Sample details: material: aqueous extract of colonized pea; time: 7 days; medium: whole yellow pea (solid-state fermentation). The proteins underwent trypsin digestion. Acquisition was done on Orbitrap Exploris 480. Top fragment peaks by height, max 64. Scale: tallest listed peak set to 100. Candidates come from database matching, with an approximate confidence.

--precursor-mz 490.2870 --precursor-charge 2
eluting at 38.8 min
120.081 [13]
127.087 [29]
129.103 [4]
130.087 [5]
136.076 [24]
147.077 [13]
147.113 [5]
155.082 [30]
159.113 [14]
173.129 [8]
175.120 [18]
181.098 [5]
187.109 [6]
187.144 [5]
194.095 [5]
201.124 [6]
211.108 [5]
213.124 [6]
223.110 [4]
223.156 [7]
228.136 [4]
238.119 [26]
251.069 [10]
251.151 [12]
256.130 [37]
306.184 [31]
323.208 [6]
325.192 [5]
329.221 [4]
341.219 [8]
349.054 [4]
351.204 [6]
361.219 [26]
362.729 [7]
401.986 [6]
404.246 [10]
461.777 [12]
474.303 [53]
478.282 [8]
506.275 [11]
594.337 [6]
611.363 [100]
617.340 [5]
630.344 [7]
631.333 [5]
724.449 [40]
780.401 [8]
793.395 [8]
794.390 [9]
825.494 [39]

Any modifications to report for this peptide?
Modifications to report: none.

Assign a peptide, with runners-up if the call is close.
GPTLHISVR, 0.99

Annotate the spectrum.
611.363 [y5], 474.303 [y4], 724.449 [y6], 825.494 [y7], 256.130 [b3], 306.184 [y5++], 155.082 [b2], 127.087 [a2], 361.219 [y3], 238.119 [b3-H2O], 175.120 [y1], 159.113 [SV-CO internal], 251.151 [LH internal], 461.777 [y8++], 506.275 [b5], 404.246 [y7-H2O++], 478.282 [a5], 173.129 [IS-CO internal], 223.156 [LH-CO internal], 362.729 [y6++], 201.124 [IS internal], 351.204 [b4-H2O], 187.109 [SV internal], 594.337 [y5-NH3], 228.136 [a3]

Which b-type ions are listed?
b2, b3 and b5.